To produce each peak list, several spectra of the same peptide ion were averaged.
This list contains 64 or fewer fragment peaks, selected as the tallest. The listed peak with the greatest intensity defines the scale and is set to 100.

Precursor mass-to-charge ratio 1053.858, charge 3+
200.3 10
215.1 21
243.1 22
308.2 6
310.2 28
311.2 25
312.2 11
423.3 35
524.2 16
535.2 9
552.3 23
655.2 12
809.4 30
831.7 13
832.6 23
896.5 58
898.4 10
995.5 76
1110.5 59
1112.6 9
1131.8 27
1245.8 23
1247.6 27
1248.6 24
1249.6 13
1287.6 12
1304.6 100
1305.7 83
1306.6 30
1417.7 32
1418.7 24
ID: ILTNQTNLTSTFYTGSIGHDVSTGVEFTR [fairly high, 90%]
Modified residues: none; Elemental formula: C138H215N37O48; Intensity explained: 75%; Bonds covered: 11 of 28; From protein: Catecholate siderophore receptor Fiu (fiu, P75780); Taxon: Escherichia coli
Marked peaks: 1304.6 is y12 | 1305.7 is y12 iso1 | 995.5 is y9 | 1110.5 is y10 | 896.5 is y8 | 423.3 is y3 | 1417.7 is y13 | 809.4 is y7 | 310.2 is b3-18 | 1131.8 is y21^2 | 1247.6 is y11 | 1418.7 is y13 iso1 | 1248.6 is y11 iso1 | 552.3 is y4 | 831.7 is y16^2 | 1287.6 is y12-17 | 898.4 is b8 | 535.2 is y4-17

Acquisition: The biological material was derived from Escherichia coli. The fragmentation method was HCD. Fragment tolerance: 0.5 m/z.